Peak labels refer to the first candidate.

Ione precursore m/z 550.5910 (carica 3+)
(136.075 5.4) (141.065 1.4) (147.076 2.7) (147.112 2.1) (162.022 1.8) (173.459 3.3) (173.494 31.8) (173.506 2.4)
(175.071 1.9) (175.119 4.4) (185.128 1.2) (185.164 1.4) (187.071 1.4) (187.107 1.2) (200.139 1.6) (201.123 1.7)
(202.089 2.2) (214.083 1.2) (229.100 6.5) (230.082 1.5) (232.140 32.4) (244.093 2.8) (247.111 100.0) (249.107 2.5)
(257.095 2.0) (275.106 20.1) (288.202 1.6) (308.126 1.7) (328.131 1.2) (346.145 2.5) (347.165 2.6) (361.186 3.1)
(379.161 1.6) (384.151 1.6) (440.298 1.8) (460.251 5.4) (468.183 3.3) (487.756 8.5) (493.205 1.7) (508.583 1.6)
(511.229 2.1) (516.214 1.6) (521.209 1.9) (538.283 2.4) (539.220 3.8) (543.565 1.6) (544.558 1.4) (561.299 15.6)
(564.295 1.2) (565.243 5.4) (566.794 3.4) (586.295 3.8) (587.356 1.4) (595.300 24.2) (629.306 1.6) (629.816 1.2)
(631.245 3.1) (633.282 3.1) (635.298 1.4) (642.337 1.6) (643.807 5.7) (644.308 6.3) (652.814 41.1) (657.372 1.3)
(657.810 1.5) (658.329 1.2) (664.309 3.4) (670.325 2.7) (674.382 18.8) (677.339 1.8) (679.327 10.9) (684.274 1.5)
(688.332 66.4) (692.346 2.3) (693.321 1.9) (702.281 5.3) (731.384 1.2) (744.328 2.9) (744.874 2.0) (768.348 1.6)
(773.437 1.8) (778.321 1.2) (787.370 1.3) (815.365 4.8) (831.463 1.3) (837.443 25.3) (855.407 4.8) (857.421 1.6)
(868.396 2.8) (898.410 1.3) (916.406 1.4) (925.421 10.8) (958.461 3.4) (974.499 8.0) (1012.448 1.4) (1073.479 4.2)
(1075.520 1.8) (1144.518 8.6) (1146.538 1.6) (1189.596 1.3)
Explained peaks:
| m/z | ion |
|---|---|
| 136.075 | Y immonium |
| 175.119 | y1 |
| 185.128 | int. LA |
| 187.071 | int. AN[Deamidated] |
| 232.140 | y2 |
| 244.093 | int. AN[Deamidated]G |
| 247.111 | a2 |
| 257.095 | b2-H2O |
| 275.106 | b2 |
| 328.131 | b3-H2O |
| 346.145 | b3 |
| 347.165 | y3 |
| 460.251 | y4 |
| 487.756 | y8(2+) |
| 538.283 | y9(2+) |
| 561.299 | y5 |
| 566.794 | y10(2+) |
| 586.295 | y11-H2O(2+) |
| 595.300 | y11(2+) |
| 643.807 | y12-H2O(2+) |
| 644.308 | y12-H2O(2+) isotope |
| 652.814 | y12(2+) |
| 674.382 | y6 |
| 679.327 | y13-H2O(2+) |
| 688.332 | y13(2+) |
| 744.874 | y14(2+) |
| 837.443 | y7 |
| 974.499 | y8 |
| 1189.596 | y11 |
Match: C[Carboxymethyl]LAN[Deamidated]GGTHYITLDGR
Match confidence: 0.99
Formula: C69H108N20O25S
Calculated monoisotopic mass: 1648.7515 Da
Mass error: -0.2 ppm
Intensity explained: 68%
Bond coverage: 14 of 14
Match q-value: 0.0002
Observed mass: 1648.751 Da

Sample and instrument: Derived from Sus scrofa. Recorded for this sample: material: vocal fold; treatment: native (not decellularized). Proteins were digested with trypsin. MS instrument: Orbitrap Fusion.